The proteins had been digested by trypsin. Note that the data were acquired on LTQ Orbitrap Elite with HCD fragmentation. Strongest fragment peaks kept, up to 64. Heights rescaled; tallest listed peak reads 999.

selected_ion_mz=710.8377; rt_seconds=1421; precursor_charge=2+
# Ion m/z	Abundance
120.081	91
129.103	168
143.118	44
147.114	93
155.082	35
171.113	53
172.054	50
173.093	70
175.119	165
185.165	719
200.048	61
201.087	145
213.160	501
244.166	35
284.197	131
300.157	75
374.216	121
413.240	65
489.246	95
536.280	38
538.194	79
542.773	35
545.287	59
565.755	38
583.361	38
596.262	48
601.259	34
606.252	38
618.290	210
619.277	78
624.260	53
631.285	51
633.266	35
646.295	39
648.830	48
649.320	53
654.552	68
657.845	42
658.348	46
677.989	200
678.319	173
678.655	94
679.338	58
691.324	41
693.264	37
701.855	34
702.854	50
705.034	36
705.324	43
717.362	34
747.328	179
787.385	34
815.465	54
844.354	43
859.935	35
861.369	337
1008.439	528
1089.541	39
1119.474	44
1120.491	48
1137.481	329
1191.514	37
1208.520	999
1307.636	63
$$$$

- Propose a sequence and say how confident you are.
  #1 IVAEFNEEDAQR (confidence 0.99)

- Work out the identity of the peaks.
  1208.52 (y10), 185.17 (a2), 1008.44 (y8), 213.16 (b2), 861.37 (y7), 1137.48 (y9), 618.29 (y5), 747.33 (y6), 175.12 (y1), 201.09 (int(AE)), 284.20 (b3), 374.22 (y3), 489.25 (y4), 120.08 (F immonium), 300.16 (int(VAE)), 173.09 (int(AE-CO)), 413.24 (b4), 171.11 (int(VA)), 1119.47 (y9-H2O), 143.12 (int(VA-CO)), 601.26 (y5-NH3)

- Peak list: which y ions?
  y1, y3, y4, y5, y6, y7, y8, y9 and y10.

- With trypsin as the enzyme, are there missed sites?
  Zero missed sites.

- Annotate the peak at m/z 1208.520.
  Assignment for m/z 1208.520: y10, i.e. the last 10 residues (AEFNEEDAQR), charge 1+.

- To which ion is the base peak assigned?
  m/z 1208.520 = y10; the last 10 residues (AEFNEEDAQR), charge 1+.